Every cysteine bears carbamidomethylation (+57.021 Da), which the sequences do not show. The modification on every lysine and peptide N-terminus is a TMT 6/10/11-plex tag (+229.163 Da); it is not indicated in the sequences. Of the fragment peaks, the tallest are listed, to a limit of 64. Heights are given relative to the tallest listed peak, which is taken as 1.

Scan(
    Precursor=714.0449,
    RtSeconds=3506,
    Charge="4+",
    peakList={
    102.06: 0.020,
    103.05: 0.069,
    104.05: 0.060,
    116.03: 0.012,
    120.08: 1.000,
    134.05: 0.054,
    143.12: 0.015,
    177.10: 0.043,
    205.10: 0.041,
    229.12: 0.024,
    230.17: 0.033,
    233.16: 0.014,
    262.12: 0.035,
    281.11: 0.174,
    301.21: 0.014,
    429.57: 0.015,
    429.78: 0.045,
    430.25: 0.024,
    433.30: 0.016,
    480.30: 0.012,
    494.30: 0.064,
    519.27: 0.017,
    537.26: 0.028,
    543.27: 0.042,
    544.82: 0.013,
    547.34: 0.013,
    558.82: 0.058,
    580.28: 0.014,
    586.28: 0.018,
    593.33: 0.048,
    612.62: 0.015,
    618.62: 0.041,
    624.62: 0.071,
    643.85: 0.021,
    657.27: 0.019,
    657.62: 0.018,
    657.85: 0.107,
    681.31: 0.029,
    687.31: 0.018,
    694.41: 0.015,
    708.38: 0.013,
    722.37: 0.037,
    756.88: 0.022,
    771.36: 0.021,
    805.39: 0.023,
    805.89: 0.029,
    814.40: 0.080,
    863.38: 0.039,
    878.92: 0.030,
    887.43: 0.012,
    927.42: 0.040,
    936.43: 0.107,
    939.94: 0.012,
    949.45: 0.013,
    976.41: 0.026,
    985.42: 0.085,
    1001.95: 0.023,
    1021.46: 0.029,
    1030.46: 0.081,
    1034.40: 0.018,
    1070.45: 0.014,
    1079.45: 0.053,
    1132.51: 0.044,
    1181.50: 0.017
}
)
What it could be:
1. AEAKEES[Phospho]EES[Phospho]DEDMGFGLFD [0.99]
Share of listed intensity explained: 65%; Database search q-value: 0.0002; Organism: Mus musculus; Order taken from the database: A3-K4, S7-E9, S10-D13, M14-L18
Ions assigned: [(134.05, "y(1)"), (281.11, "y(2)"), (301.21, "b(1)"), (430.25, "b(2)"), (429.78, "b(4)^2"), (494.30, "b(5)^2"), (558.82, "b(6)^2"), (771.36, "b(9)^2"), (1034.40, "b(13)^2"), (116.03, "y(1)-H2O"), (580.28, "y(5)-H2O"), (593.33, "b(7)-H3PO4^2"), (657.85, "b(8)-H3PO4^2"), (722.37, "b(9)-H3PO4^2"), (863.38, "b(11)-H3PO4^2"), (985.42, "b(13)-H3PO4^2"), (1079.45, "b(15)-H3PO4^2"), (1181.50, "b(17)-H3PO4^2"), (177.10, "internal-GF-CO"), (205.10, "internal-GF"), (262.12, "internal-GFG"), (102.06, "imm. E"), (104.05, "imm. M"), (120.08, "imm. F"), (230.17, "whole tag")]

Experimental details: Species of origin: Mus musculus. Recorded for this sample: material: liver; extract: phosphopeptides (IMAC enrichment). Peptides were generated by digestion with trypsin. Precursors were fragmented using HCD; instrument: Q Exactive Plus.